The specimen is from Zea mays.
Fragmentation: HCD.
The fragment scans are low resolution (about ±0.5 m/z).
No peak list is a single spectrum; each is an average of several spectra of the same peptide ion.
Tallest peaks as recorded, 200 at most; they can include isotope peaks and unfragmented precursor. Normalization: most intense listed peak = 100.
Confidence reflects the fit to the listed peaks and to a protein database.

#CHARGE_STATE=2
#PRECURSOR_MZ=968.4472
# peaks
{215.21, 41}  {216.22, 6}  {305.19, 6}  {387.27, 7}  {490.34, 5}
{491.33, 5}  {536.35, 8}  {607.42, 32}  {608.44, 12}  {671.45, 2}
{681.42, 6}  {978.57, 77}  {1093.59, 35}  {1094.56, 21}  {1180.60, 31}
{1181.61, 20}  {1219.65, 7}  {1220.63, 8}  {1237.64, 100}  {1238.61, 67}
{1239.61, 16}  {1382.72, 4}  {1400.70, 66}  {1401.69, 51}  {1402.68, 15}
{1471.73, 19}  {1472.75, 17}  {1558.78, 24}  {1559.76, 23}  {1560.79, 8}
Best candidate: TLYSAYGSN(+0.98)GQWGLFDR (almost certain)
Mods: deamidation on N9
Calculated mass: 1934.8799 Da
Share of listed intensity explained: 91%
Stretches of unproven order: T1-L2, G10-W12, G13-R17
Fragment ions: y5 at 607.42, y8 at 978.57, y9 at 1093.59, y10 at 1180.60, y11 at 1237.64, y12 at 1400.70, y13 at 1471.73, y14 at 1558.78, b2 at 215.21, b5 at 536.35, y11-H2O at 1219.65, y11-NH3 at 1220.63, y12-H2O at 1382.72, b6-H2O at 681.42, a6 at 671.45, y5 M+1 at 608.44, y9 M+1 at 1094.56, y10 M+1 at 1181.61, y11 M+1 at 1238.61, y12 M+1 at 1401.69, y13 M+1 at 1472.75, y14 M+1 at 1559.76